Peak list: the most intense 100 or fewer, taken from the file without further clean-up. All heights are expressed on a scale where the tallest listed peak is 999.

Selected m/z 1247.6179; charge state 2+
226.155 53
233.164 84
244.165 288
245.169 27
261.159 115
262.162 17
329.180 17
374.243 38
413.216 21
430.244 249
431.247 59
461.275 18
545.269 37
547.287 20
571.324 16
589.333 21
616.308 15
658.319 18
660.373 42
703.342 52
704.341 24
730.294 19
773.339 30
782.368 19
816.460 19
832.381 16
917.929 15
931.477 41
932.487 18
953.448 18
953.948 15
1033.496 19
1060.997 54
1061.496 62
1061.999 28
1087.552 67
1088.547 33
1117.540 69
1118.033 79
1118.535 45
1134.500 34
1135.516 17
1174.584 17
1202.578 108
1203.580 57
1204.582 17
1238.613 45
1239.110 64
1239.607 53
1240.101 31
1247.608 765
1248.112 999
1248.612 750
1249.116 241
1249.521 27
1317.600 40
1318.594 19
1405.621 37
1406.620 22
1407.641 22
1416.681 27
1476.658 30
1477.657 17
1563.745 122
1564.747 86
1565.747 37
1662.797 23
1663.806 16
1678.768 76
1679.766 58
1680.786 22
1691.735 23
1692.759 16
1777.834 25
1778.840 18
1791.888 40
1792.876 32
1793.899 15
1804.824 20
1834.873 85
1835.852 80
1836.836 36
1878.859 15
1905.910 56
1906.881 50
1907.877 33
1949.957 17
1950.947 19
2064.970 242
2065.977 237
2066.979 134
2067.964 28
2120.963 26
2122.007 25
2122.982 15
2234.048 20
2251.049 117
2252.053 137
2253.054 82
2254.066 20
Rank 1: FILSQAGVDFVDDRVESADWPK
Posterior probability: 0.99
Mods: none | Elemental formula: C113H168N28O36 | Theoretical neutral mass: 2493.2176 Da | Explained intensity: 90% | Bonds covered: 18 of 21 | Protein match: glutathione transferase (100115470, A0A7M7TEH3) | Residues the ladder does not order: F1-I2, R14-V15, P21-K22
Matched peaks: {"226.16": "y2-18", "233.16": "a2", "244.17": "y2", "245.17": "y2 isotope", "261.16": "b2", "262.16": "b2 isotope", "329.18": "int LSQ", "374.24": "b3", "413.22": "y3-17", "430.24": "y3", "431.25": "y3 isotope", "461.28": "b4", "545.27": "y4", "571.32": "b5-18", "589.33": "b5", "616.31": "y5", "660.37": "b6", "703.34": "y6", "704.34": "y6 isotope", "782.37": "y13(2+)", "816.46": "b8", "832.38": "y7", "917.93": "y16(2+)", "931.48": "b9", "932.49": "b9 isotope", "953.45": "y17(2+)", "953.95": "y17(2+) isotope", "1061.00": "y19(2+)", "1061.50": "y19(2+) isotope", "1062.00": "y19(2+) 2nd isotope", "1087.55": "y9", "1088.55": "y9 isotope", "1117.54": "y20(2+)", "1118.03": "y20(2+) isotope", "1118.54": "y20(2+) 2nd isotope", "1202.58": "y10", "1203.58": "y10 isotope", "1204.58": "y10 2nd isotope", "1238.61": "precursor-18(2+)", "1239.11": "precursor-18(2+) isotope", "1239.61": "precursor-18(2+) 2nd isotope", "1240.10": "precursor-18(2+) 3rd isotope", "1247.61": "precursor(2+)", "1248.11": "precursor(2+) isotope", "1248.61": "precursor(2+) 2nd isotope", "1249.12": "precursor(2+) 3rd isotope", "1317.60": "y11", "1318.59": "y11 isotope", "1416.68": "y12", "1563.75": "y13", "1564.75": "y13 isotope", "1565.75": "y13 2nd isotope", "1678.77": "y14", "1679.77": "y14 isotope", "1777.83": "y15", "1778.84": "y15 isotope", "1791.89": "b16", "1792.88": "b16 isotope", "1834.87": "y16", "1905.91": "y17", "1949.96": "b18", "1950.95": "b18 isotope", "2064.97": "b19", "2065.98": "b19 isotope", "2066.98": "b19 2nd isotope", "2120.96": "y19", "2234.05": "y20", "2251.05": "b20", "2252.05": "b20 isotope", "2253.05": "b20 2nd isotope", "2254.07": "b20 3rd isotope"}

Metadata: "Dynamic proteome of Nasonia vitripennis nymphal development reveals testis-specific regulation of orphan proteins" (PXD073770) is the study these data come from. Sample organism: Nasonia vitripennis. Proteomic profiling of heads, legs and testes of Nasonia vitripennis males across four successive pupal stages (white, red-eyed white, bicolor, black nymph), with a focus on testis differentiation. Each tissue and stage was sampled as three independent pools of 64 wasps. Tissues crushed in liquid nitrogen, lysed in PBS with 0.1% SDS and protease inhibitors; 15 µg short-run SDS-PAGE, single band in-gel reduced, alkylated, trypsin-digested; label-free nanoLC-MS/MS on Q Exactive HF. Proteins were cut into peptides with trypsin. MS/MS acquired on Q Exactive HF.